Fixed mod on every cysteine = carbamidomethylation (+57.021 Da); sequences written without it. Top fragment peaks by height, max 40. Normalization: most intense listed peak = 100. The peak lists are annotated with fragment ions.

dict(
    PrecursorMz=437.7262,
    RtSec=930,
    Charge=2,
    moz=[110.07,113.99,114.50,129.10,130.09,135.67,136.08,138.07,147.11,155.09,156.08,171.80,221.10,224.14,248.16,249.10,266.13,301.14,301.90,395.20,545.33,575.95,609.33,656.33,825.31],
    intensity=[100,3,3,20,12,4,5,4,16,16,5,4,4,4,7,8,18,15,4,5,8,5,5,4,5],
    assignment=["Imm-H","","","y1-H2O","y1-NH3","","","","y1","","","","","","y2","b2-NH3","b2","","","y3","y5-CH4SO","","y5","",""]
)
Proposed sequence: HQLTM[Oxidation]TK (secure)
Molecular formula: C36H63N11O12S; Theoretical neutral mass: 873.4378 Da; Precursor mass error: +0.0 ppm; Bonds covered: 4 of 6; Precursor neutral mass: 873.438 Da; Order not fixed by the main ion series: H1-Q2, L3-T4

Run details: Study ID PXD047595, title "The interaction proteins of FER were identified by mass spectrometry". Organism(s): Arabidopsis thaliana. Conditions of this sample: genotype: FER-GFP transgenic; treatment: FER-GFP pull-down. enzyme=trypsin. The fragmentation method was HCD, and the measurements were made on Q Exactive Plus.